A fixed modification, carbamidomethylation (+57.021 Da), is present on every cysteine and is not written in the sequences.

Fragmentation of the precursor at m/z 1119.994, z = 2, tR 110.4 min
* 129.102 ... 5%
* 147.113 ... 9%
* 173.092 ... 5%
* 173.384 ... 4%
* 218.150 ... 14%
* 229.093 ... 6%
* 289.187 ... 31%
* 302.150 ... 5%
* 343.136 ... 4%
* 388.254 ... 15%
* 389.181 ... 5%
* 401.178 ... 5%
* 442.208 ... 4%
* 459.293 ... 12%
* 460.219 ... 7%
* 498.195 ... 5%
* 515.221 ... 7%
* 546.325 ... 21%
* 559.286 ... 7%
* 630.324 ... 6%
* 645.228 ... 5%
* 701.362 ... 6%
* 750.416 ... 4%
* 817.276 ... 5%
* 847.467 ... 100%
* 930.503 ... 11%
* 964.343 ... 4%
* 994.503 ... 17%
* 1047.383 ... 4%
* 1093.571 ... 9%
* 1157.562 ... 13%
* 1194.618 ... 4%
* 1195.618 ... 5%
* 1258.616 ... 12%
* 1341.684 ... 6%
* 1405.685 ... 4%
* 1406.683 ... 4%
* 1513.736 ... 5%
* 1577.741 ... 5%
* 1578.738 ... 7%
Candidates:
#1 TANNNM(+15.99)GDFTYM(+15.99)PGFSAVAAK: 99%
Modified residues: oxidation on M6 and oxidation on M12
Chemical formula: C96H143N25O33S2
Calculated monoisotopic mass: 2237.9722 Da
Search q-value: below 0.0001
Precursor neutral mass: 2237.973 Da
Order not fixed by the main ion series: T1-A2, G7-D8, G14-F15
Labelled peaks: 129.102 y1-H2O, 147.113 y1, 173.092 b2, 218.150 y2, 229.093 internal NN, 289.187 y3, 302.150 internal PGF, 343.136 internal NNN, 388.254 y4, 389.181 internal PGFS, 401.178 b4, 459.293 y5, 460.219 internal PGFSA, 498.195 b5-NH3, 515.221 b5, 546.325 y6, 559.286 internal PGFSAV, 645.228 b6-NH3, 750.416 y8, 817.276 b8-NH3, 847.467 y9, 930.503 y10-CH4SO, 964.343 b9-NH3, 994.503 y10, 1093.571 y11-CH4SO, 1157.562 y11, 1194.618 y12-CH4SO, 1195.618 y12-CH4SO 13C, 1258.616 y12, 1341.684 y13-CH4SO, 1405.685 y13, 1406.683 y13 13C, 1513.736 y15-CH4SO, 1577.741 y15, 1578.738 y15 13C

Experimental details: Label-free metaproteomics of stool microbes from healthy volunteers and ulcerative colitis patients, run in parallel with 16S rRNA sequencing, to find proteins differing between the groups. A subset of samples was also enriched with a biotinylated fluorophosphonate probe to profile active serine hydrolases. The sample: organism: human gut microbiota; material: fecal microbes (stool). Digestion: trypsin. The mass spectrometer used was Orbitrap Fusion, with HCD as the fragmentation method.